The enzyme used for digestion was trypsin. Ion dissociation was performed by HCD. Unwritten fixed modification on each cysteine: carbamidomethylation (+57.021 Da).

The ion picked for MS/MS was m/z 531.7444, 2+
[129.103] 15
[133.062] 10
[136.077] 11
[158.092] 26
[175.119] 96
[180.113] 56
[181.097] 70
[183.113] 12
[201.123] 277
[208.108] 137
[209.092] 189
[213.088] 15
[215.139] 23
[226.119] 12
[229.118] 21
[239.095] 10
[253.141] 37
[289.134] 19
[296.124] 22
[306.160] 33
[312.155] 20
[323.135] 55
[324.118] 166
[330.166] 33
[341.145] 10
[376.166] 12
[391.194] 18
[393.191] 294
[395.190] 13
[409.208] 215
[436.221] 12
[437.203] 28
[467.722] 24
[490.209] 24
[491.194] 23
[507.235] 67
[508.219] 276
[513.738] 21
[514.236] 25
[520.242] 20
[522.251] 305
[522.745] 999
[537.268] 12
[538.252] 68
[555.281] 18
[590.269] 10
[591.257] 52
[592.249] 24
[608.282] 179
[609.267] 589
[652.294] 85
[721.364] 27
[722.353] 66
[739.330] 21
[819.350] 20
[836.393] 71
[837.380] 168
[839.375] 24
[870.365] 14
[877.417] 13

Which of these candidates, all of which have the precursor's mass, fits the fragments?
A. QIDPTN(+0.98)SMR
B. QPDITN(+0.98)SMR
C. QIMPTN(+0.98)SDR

Final answer: B, QPDITN(+0.98)SMR. In terms of matched b and y ions, the counts are 7 for A, 11 for B and 2 for C.

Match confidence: almost certain
Assignments: {"y1-NH3": 158.092, "y1": 175.119, "DI-CO internal": 201.123, "b2-H2O": 208.108, "b2-NH3": 209.092, "PD internal": 213.088, "IT internal": 215.139, "b2": 226.119, "DI internal": 229.118, "y2-NH3": 289.134, "y2": 306.160, "DIT-H2O internal": 312.155, "b3-H2O": 323.135, "b3-NH3": 324.118, "DIT internal": 330.166, "b3": 341.145, "y3-NH3": 376.166, "y3": 393.191, "b4-H2O": 436.221, "b4-NH3": 437.203, "y8²⁺": 467.722, "y4-H2O": 490.209, "y4-NH3": 491.194, "y4": 508.219, "parent-H2O²⁺": 522.745, "b5-H2O": 537.268, "b5-NH3": 538.252, "b5": 555.281, "y5-H2O": 591.257, "y5": 609.267, "b6-H2O": 652.294, "y6": 722.353, "b7-H2O": 739.330, "y7": 837.380, "b8-H2O": 870.365}